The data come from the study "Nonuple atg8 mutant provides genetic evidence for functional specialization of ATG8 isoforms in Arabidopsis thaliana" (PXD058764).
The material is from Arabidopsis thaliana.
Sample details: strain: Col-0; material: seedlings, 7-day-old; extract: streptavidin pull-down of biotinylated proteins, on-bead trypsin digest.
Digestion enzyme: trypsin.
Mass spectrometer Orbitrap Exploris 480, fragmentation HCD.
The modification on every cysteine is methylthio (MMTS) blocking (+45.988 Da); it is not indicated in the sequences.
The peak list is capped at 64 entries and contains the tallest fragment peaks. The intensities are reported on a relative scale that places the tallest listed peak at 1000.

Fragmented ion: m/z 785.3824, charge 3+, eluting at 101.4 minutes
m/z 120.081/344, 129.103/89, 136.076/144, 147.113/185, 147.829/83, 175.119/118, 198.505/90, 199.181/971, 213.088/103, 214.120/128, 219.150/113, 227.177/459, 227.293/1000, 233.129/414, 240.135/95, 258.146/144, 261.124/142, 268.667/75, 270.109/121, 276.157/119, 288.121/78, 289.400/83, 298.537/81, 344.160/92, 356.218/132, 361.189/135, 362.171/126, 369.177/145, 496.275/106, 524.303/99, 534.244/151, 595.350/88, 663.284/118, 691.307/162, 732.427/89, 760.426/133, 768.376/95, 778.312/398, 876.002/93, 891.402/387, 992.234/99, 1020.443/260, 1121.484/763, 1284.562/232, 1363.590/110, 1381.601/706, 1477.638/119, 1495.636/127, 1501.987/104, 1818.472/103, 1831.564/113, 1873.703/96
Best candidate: IIEASVFVNPYTELDEEEEK
Conf.: 99%
PTMs: none
Calculated monoisotopic mass: 2353.1213 Da
Error: +1.7 ppm
Intensity explained: 74%
Backbone bonds with an ion: 14 of 19
Order taken from the database: A4-F7
Identified fragments:
* 120.081 = Imm-F
* 129.103 = y1-18
* 136.076 = Imm-Y
* 147.113 = y1
* 199.181 = a2
* 214.120 = int VN
* 227.177 = b2
* 233.129 = int PY-28
* 258.146 = y2-18
* 261.124 = int PY
* 270.109 = int EAS-18
* 276.157 = y2
* 288.121 = int EAS
* 344.160 = int PYT-18
* 356.218 = b3
* 361.189 = int FVN
* 362.171 = int PYT
* 496.275 = b5-18
* 534.244 = y4
* 595.350 = b6-18
* 663.284 = y5
* 691.307 = y11^2+
* 732.427 = a7
* 760.426 = b7
* 778.312 = y6
* 891.402 = y7
* 1020.443 = y8
* 1121.484 = y9
* 1284.562 = y10
* 1363.590 = y11-18
* 1381.601 = y11
* 1477.638 = y12-18
* 1495.636 = y12